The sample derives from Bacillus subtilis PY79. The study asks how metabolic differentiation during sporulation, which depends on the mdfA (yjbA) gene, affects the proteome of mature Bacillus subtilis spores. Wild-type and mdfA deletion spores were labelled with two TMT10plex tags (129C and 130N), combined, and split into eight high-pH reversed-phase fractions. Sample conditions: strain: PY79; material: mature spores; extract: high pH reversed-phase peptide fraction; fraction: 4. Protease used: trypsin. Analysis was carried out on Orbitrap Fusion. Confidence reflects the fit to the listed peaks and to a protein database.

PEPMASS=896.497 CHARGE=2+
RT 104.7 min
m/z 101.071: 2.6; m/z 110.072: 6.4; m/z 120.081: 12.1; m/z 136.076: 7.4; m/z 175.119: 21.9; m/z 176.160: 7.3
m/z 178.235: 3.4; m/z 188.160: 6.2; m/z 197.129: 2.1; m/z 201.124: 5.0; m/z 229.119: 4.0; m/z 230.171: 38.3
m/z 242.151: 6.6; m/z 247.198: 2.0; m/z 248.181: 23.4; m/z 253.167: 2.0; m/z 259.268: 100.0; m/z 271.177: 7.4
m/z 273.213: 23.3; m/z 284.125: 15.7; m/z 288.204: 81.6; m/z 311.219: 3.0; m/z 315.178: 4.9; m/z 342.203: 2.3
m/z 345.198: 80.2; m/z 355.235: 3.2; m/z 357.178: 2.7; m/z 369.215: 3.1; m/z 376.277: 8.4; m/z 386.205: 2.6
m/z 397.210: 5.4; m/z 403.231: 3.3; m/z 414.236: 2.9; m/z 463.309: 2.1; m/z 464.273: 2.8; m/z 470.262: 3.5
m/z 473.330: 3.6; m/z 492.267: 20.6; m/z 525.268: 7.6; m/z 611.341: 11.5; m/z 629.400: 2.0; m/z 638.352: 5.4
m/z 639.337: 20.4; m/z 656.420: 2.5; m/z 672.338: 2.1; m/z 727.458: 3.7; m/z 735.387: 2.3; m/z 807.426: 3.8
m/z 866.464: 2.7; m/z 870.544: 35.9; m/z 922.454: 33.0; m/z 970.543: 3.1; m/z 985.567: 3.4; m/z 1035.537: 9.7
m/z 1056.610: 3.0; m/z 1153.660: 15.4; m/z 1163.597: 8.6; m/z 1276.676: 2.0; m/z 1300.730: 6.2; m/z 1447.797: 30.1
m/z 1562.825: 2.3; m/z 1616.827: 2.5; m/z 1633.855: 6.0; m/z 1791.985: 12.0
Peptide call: (tmt)-N(deam)FFPADLQLIDLR, 99%
PTMs: a TMT 6/10/11-plex tag on the N-terminus and deamidation on N1 | Chemical formula: C81[13C]4H131N18[15N]O23 | Bond coverage: 12 of 12 | Protein's organism: Bacillus subtilis | Neutral mass: 1790.979 Da | Residues whose order the peaks leave open: none
Assigned peaks: 101.071 imm(Q), 120.081 imm(F), 175.119 y1, 201.124 internal DL-CO, 229.119 internal DL, 230.171 tag ion, 242.151 internal LQ, 271.177 y2-NH3, 284.125 internal PAD, 288.204 y2, 342.203 internal LID, 345.198 b1, 355.235 internal LQL, 357.178 internal DLQ, 386.205 y3-NH3, 397.210 internal PADL, 403.231 y3, 464.273 a2, 470.262 internal DLQL, 492.267 b2, 525.268 internal PADLQ, 611.341 a3, 629.400 y5, 638.352 internal PADLQL, 639.337 b3, 807.426 b5, 870.544 y7, 922.454 b6, 985.567 y8, 1035.537 b7, 1056.610 y9, 1153.660 y10, 1163.597 b8, 1276.676 b9, 1300.730 y11, 1447.797 y12, 1791.985 prec